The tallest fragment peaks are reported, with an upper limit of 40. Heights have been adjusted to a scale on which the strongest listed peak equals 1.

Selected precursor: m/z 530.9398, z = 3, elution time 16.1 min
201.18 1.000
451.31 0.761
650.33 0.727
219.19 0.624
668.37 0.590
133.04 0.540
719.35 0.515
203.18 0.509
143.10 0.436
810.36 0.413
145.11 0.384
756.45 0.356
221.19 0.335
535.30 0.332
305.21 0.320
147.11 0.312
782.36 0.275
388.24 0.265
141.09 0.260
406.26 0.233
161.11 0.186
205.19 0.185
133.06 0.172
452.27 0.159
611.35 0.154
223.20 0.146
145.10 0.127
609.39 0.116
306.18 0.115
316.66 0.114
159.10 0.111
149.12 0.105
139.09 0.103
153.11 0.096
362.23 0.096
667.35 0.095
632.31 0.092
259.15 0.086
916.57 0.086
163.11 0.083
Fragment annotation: y1 = 451.31, b3 = 650.33, y3 = 668.37, imm(C(cam)) = 133.04, b4 = 810.36, b2 = 535.30, whole tag = 305.21, a4 = 782.36, b1 = 406.26, y2 = 611.35, y2++ = 306.18, b3-H2O = 632.31
Candidates, best first:
1) (itraq8)-TEDC(cam)IGC(cam)K(itraq8)	secure, 99%
Mods: an iTRAQ 8-plex tag on the N-terminus, carbamidomethylation on C4, carbamidomethylation on C7 and an iTRAQ 8-plex tag on K8 | Formula: C51[13C]14H111N17[15N]2O22S2 | Calculated mass: 1589.8003 Da | Species: Microcystis aeruginosa

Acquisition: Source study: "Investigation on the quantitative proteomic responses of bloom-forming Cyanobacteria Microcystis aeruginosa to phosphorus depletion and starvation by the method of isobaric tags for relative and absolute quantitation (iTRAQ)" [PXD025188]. Organism: Microcystis aeruginosa. Sample details: strain: FACHB-905; material: cells; medium: BG-11 with varied phosphorus; time: 7 days; mixed conditions: phosphorus 5.4 mg/L (2 replicates), 0.054 mg/L (3 replicates), 0 mg/L (3 replicates); fraction: SCX fraction 9. The proteins underwent trypsin digestion. The mass spectrometer used was Q Exactive HF, with HCD as the fragmentation method.